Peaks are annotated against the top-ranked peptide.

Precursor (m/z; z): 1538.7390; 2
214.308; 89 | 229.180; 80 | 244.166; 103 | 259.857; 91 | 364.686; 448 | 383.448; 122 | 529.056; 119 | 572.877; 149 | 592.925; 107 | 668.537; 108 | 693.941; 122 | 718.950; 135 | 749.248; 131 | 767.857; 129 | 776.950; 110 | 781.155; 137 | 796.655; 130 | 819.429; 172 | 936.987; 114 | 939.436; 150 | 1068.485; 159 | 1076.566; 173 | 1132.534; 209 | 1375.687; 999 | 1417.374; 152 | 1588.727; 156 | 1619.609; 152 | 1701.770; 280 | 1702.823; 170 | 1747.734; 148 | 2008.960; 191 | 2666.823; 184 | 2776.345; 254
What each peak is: y2 +PK at 244.17; y7 at 819.43; y10 +SGI at 1076.57; y13 +PSD at 1375.69; y18 at 2008.96; b8 at 939.44; b9 +E at 1068.49; b13 at 1588.73; b14 +I at 1701.77
Top hit: SGYFNEKLEEYVEIPSDSGISFNVQPK (prob. 0.60); or something unlisted (prob. 0.40)
Measured neutral mass: 3075.463 Da

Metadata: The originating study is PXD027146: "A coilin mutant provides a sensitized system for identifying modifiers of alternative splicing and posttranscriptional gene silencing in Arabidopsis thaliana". The sample is from Arabidopsis thaliana. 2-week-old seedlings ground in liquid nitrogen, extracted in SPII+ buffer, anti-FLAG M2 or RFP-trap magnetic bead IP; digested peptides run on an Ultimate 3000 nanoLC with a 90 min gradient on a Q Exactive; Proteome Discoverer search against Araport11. Sample details: strain: Col-0; material: seedlings; time: 2 weeks old. The proteins were cleaved with trypsin. The fragmentation method was HCD, and the measurements were made on Q Exactive.